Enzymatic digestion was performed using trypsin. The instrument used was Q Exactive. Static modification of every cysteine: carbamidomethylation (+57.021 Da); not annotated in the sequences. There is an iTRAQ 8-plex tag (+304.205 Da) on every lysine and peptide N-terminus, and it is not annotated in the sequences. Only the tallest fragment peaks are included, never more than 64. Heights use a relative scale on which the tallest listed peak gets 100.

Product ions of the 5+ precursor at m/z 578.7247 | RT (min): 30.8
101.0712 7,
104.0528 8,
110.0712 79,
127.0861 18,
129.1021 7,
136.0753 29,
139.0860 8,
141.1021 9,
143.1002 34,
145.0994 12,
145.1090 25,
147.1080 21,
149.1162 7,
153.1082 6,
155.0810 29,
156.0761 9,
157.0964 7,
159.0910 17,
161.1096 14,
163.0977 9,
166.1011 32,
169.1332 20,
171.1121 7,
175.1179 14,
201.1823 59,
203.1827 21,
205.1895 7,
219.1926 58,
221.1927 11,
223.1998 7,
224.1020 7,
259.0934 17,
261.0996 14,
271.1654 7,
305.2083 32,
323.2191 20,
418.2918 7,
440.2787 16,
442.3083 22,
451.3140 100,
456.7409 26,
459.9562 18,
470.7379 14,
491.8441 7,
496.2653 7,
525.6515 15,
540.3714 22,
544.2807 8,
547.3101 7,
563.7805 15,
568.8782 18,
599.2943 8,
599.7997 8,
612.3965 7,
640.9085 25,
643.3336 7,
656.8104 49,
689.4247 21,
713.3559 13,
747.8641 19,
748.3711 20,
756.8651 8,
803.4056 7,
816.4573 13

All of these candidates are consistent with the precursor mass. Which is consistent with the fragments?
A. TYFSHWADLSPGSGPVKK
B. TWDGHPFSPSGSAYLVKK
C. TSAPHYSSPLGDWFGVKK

Candidate A.

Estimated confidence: 99%
Fragment annotation: 451.3140 (y1), 442.3083 (y2++), 491.8441 (y3++), 540.3714 (y4++), 568.8782 (y5++), 612.3965 (y6++), 640.9085 (y7++), 689.4247 (y8++), 459.9562 (y8+++), 803.4056 (b4), 470.7379 (b5++), 563.7805 (b6++), 599.2943 (b7++), 656.8104 (b8++), 713.3559 (b9++), 756.8651 (b10++), 747.8641 (b10-H2O++), 127.0861 (PG-CO internal), 155.0810 (PG internal), 110.0712 (H immonium), 136.0753 (Y immonium), 159.0910 (W immonium), 305.2083 (whole tag), 599.7997 (b7++ isotope), 748.3711 (b10-H2O++ isotope)